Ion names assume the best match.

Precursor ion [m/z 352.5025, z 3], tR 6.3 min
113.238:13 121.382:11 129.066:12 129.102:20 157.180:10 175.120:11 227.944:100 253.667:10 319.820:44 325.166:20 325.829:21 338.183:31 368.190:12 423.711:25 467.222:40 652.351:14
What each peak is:
* 175.120 = y1 +R
* 338.183 = y2 +Y
* 467.222 = y3 +E
* 652.351 = y5 +GK
Interpretation: QQM(ox)GKEYR
Confidence in the match: almost certain
Theoretical neutral mass: 1054.4866 Da
Error: -0.9 ppm
Bonds covered: 4 of 7
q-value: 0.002
Stretches of unproven order: Q1-M3, G4-K5

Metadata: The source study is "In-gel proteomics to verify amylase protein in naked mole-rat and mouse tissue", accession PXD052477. Species listed for the study: Mus musculus and Heterocephalus glaber. Conditions of this sample: extract: in-gel tryptic digest. Peptides were produced with trypsin as the protease. Which instrument and fragmentation? Orbitrap Exploris 480 and HCD.